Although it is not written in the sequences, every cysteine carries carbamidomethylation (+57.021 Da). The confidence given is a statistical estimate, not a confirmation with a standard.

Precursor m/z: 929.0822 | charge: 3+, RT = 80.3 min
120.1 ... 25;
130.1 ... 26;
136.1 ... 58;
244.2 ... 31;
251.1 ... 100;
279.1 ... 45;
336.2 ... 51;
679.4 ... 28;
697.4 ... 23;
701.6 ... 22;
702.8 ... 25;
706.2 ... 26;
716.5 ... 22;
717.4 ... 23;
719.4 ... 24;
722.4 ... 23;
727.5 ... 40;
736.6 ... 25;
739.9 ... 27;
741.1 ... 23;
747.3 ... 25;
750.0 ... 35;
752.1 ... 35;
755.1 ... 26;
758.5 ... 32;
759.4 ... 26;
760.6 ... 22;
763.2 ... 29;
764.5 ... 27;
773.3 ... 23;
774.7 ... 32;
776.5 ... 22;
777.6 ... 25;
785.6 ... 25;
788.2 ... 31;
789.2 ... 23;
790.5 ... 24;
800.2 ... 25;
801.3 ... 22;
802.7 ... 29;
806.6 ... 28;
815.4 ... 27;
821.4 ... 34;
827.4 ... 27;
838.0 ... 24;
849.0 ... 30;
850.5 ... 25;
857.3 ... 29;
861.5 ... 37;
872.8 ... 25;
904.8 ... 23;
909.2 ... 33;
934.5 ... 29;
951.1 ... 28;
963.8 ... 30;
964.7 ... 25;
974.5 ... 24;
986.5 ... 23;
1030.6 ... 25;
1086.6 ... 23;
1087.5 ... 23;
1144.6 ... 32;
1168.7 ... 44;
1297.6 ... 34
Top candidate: DYGYDIDQLEYLESFINECDRK
Certainty: 0.90
Modifications: only the fixed ones | Explained intensity: 28% | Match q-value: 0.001 | From protein: RNA-binding protein Luc7-like 2 (A0A913X720) | Residues: 86-107
Fragment ions:
a_2	251.1
Imm-Y	136.1
b_3	336.2
b_2	279.1
y_9	1168.7
y_10	1297.6
y_6	821.4
y_7	934.5
y_18^3+	763.2
b_11-18^2+	679.4
y_11^2+	706.2
Imm-F	120.1
y_17^2+	1086.6

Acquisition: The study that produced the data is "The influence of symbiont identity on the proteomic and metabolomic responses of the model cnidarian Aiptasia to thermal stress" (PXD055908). organism=Exaiptasia diaphana. The sample: material: host tissue fraction (symbionts removed). Protease used: trypsin. The peptide ions were fragmented by HCD; the mass spectrometer was Orbitrap Fusion Lumos. Fragment m/z values are accurate only to about 0.5.